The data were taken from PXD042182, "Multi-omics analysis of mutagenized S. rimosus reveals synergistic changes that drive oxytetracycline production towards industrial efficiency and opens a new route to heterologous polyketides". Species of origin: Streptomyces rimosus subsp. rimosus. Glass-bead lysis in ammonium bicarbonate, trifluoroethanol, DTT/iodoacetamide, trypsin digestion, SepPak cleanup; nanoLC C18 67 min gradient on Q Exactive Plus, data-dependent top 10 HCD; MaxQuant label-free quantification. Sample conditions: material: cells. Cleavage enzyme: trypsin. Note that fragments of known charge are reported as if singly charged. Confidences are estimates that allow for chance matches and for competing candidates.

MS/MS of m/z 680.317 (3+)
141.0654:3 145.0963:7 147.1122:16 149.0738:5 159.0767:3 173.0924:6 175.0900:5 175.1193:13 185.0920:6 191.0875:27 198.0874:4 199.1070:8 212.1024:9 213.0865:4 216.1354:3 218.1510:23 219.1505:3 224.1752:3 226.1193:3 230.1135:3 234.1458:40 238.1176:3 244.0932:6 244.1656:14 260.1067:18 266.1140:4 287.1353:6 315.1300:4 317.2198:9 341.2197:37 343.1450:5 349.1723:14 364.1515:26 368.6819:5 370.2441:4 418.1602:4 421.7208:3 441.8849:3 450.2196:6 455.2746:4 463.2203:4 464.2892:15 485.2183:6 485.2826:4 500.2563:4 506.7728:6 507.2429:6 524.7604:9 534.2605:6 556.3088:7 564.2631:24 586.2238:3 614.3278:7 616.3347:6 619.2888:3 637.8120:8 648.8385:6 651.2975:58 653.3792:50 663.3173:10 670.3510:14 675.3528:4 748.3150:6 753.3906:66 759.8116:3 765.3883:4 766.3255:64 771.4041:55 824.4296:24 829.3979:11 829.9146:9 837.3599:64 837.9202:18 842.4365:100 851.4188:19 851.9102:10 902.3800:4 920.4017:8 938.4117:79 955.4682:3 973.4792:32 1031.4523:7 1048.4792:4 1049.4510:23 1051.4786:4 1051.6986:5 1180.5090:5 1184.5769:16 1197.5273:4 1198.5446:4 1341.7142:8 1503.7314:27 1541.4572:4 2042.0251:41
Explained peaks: 147.1122 [y1], 234.1458 [y2], 349.1723 [y3], 175.0900 [y3^2+], 450.2196 [y4], 507.2429 [y5], 564.2631 [y6], 651.2975 [y7], 766.3255 [y8], 837.3599 [y9], 938.4117 [y10], 370.2441 [b3], 556.3088 [b5], 670.3510 [b6], 771.4041 [b7], 842.4365 [b8], 421.7208 [b8^2+], 973.4792 [b9], 216.1354 [y2-H2O], 748.3150 [y8-H2O], 920.4017 [y10-H2O], 1049.4510 [y11-NH3], 224.1752 [b2-H2O], 753.3906 [b7-H2O], 824.4296 [b8-H2O], 955.4682 [b9-H2O], 1184.5769 [b11-H2O], 141.0654 [int(GT-H2O)], 145.0963 [int(TA-CO)], 159.0767 [int(GT)], 173.0924 [int(TA)], 212.1024 [int(QT-H2O)], 230.1135 [int(QT)], 244.0932 [int(QD)], 260.1067 [int(MQ)], 287.1353 [int(ANT)], 315.1300 [int(QDA)]
Peptide: KIQDANTAMQTADSGGTDSK
Chance of being right: 99%
Calculated mass: 2037.9273 Da; Cleavages seen: 16 of 19; Protein: Small secreted protein (SRIMR7_17670, A0ABY3Z363); Protein positions: 53-72; Species: Streptomyces rimosus; Observed mass: 2037.929 Da; Residues the ladder does not order: K1-Q3, D4-A5